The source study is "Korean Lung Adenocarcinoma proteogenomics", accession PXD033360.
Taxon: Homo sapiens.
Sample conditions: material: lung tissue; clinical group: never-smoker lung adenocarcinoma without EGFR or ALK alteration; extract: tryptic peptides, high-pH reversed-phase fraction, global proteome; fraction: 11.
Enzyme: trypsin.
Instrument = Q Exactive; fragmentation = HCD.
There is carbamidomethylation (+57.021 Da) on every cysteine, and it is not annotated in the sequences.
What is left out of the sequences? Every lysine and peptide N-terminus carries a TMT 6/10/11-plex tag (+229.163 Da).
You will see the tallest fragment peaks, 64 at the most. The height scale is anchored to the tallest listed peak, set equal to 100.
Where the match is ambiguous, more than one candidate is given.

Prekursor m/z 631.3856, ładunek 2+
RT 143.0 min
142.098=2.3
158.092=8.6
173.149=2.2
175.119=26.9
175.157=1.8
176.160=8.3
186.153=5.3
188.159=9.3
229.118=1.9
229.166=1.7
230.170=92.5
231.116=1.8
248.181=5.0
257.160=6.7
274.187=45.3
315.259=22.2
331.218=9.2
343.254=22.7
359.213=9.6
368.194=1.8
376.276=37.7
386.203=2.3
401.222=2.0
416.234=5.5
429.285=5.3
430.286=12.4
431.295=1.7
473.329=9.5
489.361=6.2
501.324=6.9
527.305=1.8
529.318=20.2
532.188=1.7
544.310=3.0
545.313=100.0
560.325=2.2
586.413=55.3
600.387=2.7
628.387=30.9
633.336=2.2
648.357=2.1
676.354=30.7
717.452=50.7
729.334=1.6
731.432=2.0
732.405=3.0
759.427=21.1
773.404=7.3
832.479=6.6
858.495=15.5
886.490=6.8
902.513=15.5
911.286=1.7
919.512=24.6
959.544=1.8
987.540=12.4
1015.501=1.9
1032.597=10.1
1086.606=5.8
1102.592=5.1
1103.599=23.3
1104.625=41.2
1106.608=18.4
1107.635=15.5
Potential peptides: {"LSDMPLK": "99%"}
Cleavages seen: 6 of 6 | From protein: UDP-glucose:glycoprotein glucosyltransferase 1 (UGGT1, Q9NYU2) | Taxon: Homo sapiens | Stretches of unproven order: none
Peak assignments: intact tag 230.170, a1 315.259, b1 343.254, y1 376.276, b2 430.286, y2 489.361, b3-H2O 527.305, b3 545.313, y3 586.413, a4 648.357, b4 676.354, y4 717.452, b5 773.404, y5 832.479, b6 886.490, y6 919.512
Likely co-fragmented peptide: EGLVMVEVR (2+), giving y1 175.119, y2 274.187, b2 416.234, b3 529.318, b4 628.387, y5 633.336, y6 732.405, b5 759.427, b6 858.495, y8 902.513, b7 987.540, b8 1086.606